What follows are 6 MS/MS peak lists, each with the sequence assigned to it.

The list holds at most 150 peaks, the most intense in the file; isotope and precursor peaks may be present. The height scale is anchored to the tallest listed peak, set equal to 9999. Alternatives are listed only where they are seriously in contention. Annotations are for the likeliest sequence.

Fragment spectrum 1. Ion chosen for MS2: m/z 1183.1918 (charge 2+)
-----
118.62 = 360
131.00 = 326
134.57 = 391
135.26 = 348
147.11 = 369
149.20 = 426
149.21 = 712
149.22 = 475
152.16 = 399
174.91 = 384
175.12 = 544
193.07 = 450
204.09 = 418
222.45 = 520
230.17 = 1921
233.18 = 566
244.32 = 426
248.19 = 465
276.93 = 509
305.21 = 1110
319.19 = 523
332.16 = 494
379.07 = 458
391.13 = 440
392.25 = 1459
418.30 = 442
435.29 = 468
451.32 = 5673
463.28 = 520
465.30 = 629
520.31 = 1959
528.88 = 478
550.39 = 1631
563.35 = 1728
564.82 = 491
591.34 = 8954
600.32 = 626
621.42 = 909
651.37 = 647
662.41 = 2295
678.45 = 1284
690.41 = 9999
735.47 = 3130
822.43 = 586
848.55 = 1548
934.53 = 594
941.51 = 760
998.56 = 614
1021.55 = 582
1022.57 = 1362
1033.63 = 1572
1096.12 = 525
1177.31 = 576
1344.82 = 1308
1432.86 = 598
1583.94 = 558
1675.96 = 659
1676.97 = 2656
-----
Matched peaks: 451.32 [y1]; 550.39 [y2]; 621.42 [y3]; 678.45 [y4]; 735.47 [y5]; 848.55 [y6]; 1033.63 [y8]; 1344.82 [y11]; 1675.96 [y14]; 392.25 [b1]; 463.28 [b2]; 520.31 [b3]; 591.34 [b4]; 690.41 [b5]; 934.53 [b7]; 435.29 [a2]; 563.35 [a4]; 662.41 [a5]; 332.16 [int. PFS]; 305.21 [intact tag]
Peptide candidates:
  [+304.2071]-SAGAVPFSPTLGQIGGAVK[+304.2071] (confidence 99%)

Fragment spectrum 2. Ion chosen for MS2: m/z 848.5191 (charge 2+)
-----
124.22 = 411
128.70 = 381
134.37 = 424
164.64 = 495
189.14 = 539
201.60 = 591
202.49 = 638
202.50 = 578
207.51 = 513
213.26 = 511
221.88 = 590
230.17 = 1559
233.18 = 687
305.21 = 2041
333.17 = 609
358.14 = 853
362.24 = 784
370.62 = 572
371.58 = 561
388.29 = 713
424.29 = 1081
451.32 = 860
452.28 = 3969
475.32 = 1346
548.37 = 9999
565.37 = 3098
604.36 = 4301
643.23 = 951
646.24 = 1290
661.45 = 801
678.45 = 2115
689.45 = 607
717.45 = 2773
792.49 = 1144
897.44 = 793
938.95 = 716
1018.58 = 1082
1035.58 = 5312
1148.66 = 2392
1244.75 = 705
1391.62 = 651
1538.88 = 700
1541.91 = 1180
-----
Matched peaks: 451.32 [y1]; 548.37 [y2]; 661.45 [y3]; 1018.58 [y6]; 1244.75 [y8]; 452.28 [b1]; 565.37 [b2]; 678.45 [b3]; 792.49 [b4]; 1035.58 [b6]; 1148.66 [b7]; 424.29 [a1]; 358.14 [int. NNE]; 305.21 [intact tag]
Peptide candidates:
  [+304.2071]-FLLNNEIPK[+304.2071] (confidence 99%)

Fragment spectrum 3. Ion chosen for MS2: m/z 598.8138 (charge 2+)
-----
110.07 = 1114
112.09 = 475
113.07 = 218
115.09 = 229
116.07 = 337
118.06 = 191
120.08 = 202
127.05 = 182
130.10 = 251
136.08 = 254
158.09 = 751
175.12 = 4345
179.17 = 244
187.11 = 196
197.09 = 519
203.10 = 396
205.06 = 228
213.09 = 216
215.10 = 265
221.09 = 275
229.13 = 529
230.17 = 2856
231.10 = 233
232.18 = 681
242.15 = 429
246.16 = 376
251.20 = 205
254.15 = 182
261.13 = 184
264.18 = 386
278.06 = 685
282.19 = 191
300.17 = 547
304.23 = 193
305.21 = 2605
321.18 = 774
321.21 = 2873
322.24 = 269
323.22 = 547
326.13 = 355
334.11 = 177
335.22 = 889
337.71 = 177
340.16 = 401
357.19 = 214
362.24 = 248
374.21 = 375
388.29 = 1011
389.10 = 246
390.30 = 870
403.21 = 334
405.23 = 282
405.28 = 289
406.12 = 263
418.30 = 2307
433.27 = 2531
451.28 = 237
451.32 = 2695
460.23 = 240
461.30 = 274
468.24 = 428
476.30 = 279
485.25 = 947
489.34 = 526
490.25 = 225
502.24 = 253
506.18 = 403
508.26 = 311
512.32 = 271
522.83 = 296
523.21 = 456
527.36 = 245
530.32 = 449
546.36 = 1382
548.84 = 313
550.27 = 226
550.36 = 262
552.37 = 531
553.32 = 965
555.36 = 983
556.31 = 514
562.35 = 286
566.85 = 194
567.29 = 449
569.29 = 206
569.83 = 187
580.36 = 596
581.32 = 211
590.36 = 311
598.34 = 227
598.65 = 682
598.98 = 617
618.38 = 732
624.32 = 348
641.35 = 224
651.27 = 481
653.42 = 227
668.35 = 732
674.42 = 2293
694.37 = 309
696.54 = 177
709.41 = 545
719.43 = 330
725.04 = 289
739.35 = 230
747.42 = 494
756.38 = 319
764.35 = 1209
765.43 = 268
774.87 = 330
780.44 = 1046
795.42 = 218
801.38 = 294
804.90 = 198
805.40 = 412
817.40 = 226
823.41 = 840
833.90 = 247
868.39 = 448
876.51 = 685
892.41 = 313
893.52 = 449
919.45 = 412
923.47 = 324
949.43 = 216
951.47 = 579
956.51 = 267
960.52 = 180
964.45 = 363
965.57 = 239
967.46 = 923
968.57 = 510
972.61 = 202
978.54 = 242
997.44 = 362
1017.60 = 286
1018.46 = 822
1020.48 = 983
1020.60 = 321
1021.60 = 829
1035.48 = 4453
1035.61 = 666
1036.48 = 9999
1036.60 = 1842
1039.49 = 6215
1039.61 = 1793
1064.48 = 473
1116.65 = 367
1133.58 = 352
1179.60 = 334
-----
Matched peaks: 175.12 [y1]; 246.16 [y2]; 374.21 [y3]; 523.21 [y4]; 651.27 [y5]; 764.35 [y6]; 433.27 [b1]; 546.36 [b2]; 674.42 [b3]; 823.41 [b4]; 951.47 [b5]; 158.09 [y1-17]; 229.13 [y2-17]; 357.19 [y3-17]; 506.18 [y4-17]; 805.40 [b4-18]; 405.28 [a1]; 795.42 [a4]; 923.47 [a5]; 112.09 [immonium R-17]; 305.21 [intact tag]
Peptide candidates:
  [+304.2071]-QLQC[+45.9877]QAR (confidence 90%)

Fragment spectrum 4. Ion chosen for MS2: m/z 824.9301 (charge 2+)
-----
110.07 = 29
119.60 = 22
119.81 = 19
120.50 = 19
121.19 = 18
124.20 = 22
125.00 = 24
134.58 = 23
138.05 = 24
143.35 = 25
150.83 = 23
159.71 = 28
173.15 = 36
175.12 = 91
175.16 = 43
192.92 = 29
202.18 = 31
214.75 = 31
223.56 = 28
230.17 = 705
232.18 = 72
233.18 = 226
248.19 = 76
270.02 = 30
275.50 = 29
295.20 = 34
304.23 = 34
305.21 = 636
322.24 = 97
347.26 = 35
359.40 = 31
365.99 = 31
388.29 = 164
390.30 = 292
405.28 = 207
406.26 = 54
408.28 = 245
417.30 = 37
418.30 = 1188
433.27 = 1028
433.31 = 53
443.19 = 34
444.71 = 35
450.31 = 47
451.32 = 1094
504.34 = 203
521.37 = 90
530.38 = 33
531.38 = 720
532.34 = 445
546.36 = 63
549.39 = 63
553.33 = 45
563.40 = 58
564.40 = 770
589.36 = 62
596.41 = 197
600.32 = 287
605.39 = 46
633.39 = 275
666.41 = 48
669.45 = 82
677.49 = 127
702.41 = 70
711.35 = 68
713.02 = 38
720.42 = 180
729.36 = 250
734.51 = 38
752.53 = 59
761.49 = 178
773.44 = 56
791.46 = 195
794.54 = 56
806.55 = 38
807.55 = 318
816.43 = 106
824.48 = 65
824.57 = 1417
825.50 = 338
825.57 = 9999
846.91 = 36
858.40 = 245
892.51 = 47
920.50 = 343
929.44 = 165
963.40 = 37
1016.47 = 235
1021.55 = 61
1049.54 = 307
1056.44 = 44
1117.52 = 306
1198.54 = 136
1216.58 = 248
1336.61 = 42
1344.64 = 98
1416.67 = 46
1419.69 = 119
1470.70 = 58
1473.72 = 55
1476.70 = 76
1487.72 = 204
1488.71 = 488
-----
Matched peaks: 451.32 [y1]; 600.32 [y2]; 729.36 [y3]; 858.40 [y4]; 929.44 [y5]; 1016.47 [y6]; 1117.52 [y7]; 1216.58 [y8]; 433.27 [b1]; 532.34 [b2]; 633.39 [b3]; 720.42 [b4]; 791.46 [b5]; 920.50 [b6]; 1049.54 [b7]; 1198.54 [b8]; 433.31 [y1-18]; 711.35 [y3-18]; 702.41 [b4-18]; 773.44 [b5-18]; 405.28 [a1]; 504.34 [a2]; 605.39 [a3]; 892.51 [a6]; 305.21 [intact tag]
Peptide candidates:
  [+304.2071]-QVTSAEEC[+45.9877]K[+304.2071] (confidence 90%)

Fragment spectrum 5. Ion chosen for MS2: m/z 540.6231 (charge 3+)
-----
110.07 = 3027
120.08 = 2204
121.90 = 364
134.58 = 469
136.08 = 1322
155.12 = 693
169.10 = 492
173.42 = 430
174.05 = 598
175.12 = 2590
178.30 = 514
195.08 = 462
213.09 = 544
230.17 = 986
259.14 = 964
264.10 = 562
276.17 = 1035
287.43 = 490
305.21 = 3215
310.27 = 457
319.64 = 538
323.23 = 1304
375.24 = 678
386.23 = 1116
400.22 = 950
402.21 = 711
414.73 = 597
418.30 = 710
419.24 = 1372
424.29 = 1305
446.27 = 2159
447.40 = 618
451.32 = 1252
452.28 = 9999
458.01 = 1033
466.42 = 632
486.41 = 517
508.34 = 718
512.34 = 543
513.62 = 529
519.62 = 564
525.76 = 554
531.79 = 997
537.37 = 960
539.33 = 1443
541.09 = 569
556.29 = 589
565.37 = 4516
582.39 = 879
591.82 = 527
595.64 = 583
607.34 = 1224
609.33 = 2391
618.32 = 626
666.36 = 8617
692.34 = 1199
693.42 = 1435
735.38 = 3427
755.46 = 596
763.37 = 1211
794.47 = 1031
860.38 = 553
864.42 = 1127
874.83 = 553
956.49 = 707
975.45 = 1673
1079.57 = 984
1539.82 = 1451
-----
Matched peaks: 175.12 [y1]; 276.17 [y2]; 375.24 [y3]; 446.27 [y4]; 609.33 [y5]; 666.36 [y6]; 452.28 [b1]; 565.37 [b2]; 693.42 [b3]; 259.14 [y2-17]; 763.37 [y7-17]; 424.29 [a1]; 537.37 [a2]; 120.08 [immonium F]; 136.08 [immonium Y]; 305.21 [intact tag]
Peptide candidates:
  [+304.2071]-FLQM[+15.9949]NGYAVTR (confidence 99%)

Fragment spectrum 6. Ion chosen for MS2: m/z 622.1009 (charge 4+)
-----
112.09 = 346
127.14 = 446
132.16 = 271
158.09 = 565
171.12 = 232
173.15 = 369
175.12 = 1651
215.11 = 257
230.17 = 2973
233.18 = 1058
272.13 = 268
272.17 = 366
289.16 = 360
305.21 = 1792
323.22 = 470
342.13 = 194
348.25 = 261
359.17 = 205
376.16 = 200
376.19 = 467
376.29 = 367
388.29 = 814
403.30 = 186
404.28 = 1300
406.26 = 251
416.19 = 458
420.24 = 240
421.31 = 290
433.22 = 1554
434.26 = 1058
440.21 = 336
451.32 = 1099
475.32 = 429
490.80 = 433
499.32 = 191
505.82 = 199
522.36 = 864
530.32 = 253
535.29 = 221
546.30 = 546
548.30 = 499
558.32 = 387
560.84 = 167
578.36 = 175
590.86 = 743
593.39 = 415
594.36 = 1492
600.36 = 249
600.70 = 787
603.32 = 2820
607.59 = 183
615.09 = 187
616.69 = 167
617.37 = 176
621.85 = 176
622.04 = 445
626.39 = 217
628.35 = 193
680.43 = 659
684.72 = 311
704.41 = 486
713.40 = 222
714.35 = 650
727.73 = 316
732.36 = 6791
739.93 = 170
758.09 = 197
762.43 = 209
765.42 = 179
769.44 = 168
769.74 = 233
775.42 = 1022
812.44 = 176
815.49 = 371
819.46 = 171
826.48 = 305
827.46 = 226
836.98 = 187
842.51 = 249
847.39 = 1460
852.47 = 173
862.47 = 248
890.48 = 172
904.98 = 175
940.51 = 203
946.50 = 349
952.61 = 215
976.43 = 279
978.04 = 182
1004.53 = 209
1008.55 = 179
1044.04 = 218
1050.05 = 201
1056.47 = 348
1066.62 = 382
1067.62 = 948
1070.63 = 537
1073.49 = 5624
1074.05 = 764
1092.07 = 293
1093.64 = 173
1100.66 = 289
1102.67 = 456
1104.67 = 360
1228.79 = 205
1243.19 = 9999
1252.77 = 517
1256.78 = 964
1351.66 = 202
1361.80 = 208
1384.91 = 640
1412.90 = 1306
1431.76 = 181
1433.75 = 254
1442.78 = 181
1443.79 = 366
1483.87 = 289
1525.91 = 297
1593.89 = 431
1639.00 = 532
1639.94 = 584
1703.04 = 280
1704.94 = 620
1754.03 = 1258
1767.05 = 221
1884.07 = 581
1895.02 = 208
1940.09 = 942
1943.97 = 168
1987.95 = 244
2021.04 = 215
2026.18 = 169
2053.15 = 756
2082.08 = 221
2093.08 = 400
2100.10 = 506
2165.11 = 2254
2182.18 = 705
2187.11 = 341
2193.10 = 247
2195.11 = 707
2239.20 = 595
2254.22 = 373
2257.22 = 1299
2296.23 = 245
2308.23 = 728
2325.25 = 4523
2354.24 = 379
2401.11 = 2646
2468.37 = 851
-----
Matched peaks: 175.12 [y1]; 289.16 [y3]; 376.19 [y4]; 433.22 [y5]; 546.30 [y6]; 603.32 [y7]; 732.36 [y8]; 847.39 [y9]; 976.43 [y10]; 1073.49 [y11]; 684.72 [y14^3]; 434.26 [b1]; 548.30 [b2]; 490.80 [b3^2]; 1412.90 [b4]; 1639.00 [b6]; 1754.03 [b7]; 1940.09 [b9]; 158.09 [y1-17]; 215.11 [y2-17]; 272.13 [y3-17]; 359.17 [y4-17]; 416.19 [y5-17]; 714.35 [y8-18]; 406.26 [a1]; 952.61 [a3]; 1384.91 [a4]; 1243.19 [parent^2]; 342.13 [int. PED]; 112.09 [immonium R-17]; 305.21 [intact tag]; 127.14 [reporter ion]
Peptide candidates:
  [+304.2071]-ENK[+304.2071]K[+304.2071]PEDEGIGSGGR (confidence 99%)

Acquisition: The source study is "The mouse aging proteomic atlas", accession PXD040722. The analysed material came from Mus musculus. Digestion was done with trypsin. Instrument for these spectra: Orbitrap Fusion Lumos.